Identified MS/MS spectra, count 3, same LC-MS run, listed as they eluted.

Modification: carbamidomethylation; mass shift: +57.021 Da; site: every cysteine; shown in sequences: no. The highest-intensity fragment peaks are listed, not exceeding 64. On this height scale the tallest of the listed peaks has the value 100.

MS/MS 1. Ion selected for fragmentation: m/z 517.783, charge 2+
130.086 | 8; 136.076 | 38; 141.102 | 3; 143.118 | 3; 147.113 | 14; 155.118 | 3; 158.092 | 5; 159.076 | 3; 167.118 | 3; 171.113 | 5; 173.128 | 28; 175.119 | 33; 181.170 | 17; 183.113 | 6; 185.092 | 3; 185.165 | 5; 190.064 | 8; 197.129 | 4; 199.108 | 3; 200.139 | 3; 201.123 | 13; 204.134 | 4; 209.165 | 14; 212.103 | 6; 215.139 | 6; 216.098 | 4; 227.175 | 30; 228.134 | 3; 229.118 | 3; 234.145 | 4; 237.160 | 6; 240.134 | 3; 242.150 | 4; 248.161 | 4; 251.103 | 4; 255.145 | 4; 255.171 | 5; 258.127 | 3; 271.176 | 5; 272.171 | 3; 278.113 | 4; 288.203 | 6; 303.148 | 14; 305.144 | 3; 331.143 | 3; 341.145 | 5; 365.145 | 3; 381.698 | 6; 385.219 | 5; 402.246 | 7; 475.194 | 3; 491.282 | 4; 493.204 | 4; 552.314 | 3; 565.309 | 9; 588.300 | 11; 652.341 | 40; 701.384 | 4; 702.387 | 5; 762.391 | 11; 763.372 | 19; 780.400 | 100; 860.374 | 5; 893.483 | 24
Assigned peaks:
  175.119 y1
  288.203 y2
  402.246 y3
  565.309 y4
  652.341 y5
  780.400 y6
  893.483 y7
  255.171 b2
  158.092 y1-NH3
  271.176 y2-NH3
  385.219 y3-NH3
  762.391 y6-H2O
  763.372 y6-NH3
  381.698 y6-H2O²⁺
  237.160 b2-H2O
  227.175 a2
  200.139 int. NI-CO
  216.098 int. QS
  228.134 int. NI
  242.150 int. IQ
  251.103 int. SY
  278.113 int. YN
  365.145 int. SYN
  493.204 int. QSYN
  136.076 immonium Y
Possible identities:
* (ac)-VIQSYNIR	high, 99%

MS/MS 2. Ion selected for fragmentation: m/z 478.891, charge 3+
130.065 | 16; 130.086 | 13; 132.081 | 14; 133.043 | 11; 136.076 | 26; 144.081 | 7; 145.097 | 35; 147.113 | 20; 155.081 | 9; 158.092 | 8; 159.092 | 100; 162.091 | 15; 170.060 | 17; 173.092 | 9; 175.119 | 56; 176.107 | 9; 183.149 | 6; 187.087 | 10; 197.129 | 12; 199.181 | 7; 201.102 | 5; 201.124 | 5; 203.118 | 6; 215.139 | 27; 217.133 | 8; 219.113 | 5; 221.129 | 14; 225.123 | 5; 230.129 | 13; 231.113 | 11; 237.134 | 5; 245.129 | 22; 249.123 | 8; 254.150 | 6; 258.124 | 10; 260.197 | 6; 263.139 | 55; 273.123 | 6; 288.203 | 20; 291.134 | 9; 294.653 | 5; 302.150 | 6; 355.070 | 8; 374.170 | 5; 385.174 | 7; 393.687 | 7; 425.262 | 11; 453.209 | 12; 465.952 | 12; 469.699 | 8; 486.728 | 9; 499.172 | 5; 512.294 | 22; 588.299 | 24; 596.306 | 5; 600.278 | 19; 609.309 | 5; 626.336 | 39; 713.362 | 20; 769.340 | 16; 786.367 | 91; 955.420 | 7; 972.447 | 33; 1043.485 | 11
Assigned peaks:
  175.119 y1
  288.203 y2
  425.262 y3
  512.294 y4
  626.336 y5
  786.367 y6
  393.687 y6²⁺
  972.447 y7
  486.728 y7²⁺
  1043.485 y8
  291.134 b2
  158.092 y1-NH3
  609.309 y5-NH3
  769.340 y6-NH3
  385.174 y6-NH3²⁺
  955.420 y7-NH3
  273.123 b2-H2O
  374.170 b3-H2O
  263.139 a2
  145.097 int. TA-CO
  155.081 int. TA-H2O
  173.092 int. TA
  221.129 int. FT-CO
  230.129 int. AW-CO
  231.113 int. FT-H2O
  249.123 int. FT
  258.124 int. AW
  499.172 int. CNSH
  133.043 immonium C(cam)
  159.092 immonium W
Possible identities:
* (ac)-TFTAWCNSHLR	high, 99%

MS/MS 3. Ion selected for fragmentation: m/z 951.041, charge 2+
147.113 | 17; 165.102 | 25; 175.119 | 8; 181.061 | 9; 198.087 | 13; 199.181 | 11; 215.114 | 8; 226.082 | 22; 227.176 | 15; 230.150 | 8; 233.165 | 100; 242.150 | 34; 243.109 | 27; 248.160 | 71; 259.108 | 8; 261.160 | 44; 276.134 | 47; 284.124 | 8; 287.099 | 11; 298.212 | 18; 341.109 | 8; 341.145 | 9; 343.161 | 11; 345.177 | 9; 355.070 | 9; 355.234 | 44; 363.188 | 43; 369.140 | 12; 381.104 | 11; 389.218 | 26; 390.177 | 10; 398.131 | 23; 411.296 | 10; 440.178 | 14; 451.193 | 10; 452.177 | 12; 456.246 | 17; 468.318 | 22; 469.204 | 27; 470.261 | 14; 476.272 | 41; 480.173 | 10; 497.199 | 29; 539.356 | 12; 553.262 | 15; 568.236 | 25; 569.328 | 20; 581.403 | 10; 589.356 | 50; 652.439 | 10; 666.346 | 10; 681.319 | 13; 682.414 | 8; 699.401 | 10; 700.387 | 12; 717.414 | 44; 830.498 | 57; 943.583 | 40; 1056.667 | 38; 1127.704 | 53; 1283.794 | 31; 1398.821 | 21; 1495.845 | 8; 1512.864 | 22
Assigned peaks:
  147.113 y1
  248.160 y2
  363.188 y3
  476.272 y4
  589.356 y5
  717.414 y6
  830.498 y7
  943.583 y8
  1056.667 y9
  1127.704 y10
  1283.794 y12
  1398.821 y13
  1512.864 y14
  261.160 b2
  389.218 b3
  230.150 y2-H2O
  345.177 y3-H2O
  699.401 y6-H2O
  700.387 y6-NH3
  1495.845 y14-NH3
  233.165 a2
  199.181 int. LL-CO
  215.114 int. QN-CO
  227.176 int. LL
  242.150 int. LQ
  243.109 int. QN
  276.134 int. FQ
  287.099 int. NN(deam)G
  298.212 int. ALL
  343.161 int. N(deam)GVA
  355.234 int. LLQ
  390.177 int. FQN
  411.296 int. ALLL
  468.318 int. LLLQ
  470.261 int. QLLD
Possible identities:
* IFQNN(deam)GVALLLQLLDTK	high, 99%

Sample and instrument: Source species: Homo sapiens. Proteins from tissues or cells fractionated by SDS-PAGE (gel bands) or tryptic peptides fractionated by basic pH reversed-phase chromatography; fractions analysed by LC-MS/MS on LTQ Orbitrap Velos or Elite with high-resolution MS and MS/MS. Conditions of this sample: clinical group: histologically normal; time: fetal; material: heart; extract: SDS-PAGE gel protein fractionation; method: gel fractionation, LTQ Orbitrap Velos; fraction: 10. The protein sample was treated with trypsin for digestion. Spectra were acquired by HCD fragmentation.